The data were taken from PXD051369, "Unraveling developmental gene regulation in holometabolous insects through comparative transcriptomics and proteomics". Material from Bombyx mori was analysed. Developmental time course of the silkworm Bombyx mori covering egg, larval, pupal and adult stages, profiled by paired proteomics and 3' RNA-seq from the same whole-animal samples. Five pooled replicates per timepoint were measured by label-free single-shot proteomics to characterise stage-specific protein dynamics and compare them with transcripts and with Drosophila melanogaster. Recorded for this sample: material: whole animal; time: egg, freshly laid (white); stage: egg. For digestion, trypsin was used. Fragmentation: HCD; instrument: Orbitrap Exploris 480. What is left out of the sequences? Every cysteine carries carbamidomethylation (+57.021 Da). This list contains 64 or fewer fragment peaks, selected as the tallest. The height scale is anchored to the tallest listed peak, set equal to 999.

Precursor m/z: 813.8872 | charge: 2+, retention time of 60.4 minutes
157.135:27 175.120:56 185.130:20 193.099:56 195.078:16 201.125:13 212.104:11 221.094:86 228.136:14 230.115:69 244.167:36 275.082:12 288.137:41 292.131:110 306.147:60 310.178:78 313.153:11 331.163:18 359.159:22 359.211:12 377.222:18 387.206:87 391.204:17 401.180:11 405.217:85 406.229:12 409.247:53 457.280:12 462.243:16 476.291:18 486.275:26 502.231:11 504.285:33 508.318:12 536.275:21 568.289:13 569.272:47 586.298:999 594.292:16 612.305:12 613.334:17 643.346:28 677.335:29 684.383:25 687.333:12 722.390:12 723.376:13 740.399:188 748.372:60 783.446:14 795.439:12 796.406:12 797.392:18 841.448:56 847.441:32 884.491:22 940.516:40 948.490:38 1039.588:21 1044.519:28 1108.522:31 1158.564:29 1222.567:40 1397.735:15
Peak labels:
  193.10 a2
  221.09 b2
  244.17 y2
  292.13 b3
  377.22 a4
  387.21 b4-18
  391.20 y3
  405.22 b4
  462.24 y4
  502.23 b5-17
  613.33 y6-64
  677.34 y6
  748.37 y7
  783.45 y8-64
  847.44 y8
  884.49 y9-64
  948.49 y9
  1044.52 y10-64
  1108.52 y10
  1158.56 y11-64
  1222.57 y11
Peptide candidates:
  GYALNCTVASQAM[+15.9949]PK (99%)
Calculated mass: 1625.7542 Da; Precursor mass error: +3.5 ppm; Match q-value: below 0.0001; Protein: T-complex protein 1 subunit alpha (101742382, A0A8R2AFN9); Location: 216-230; Taxon: Bombyx mori; Neutral mass: 1625.760 Da; Order taken from the database: G1-Y2, S10-Q11, P14-K15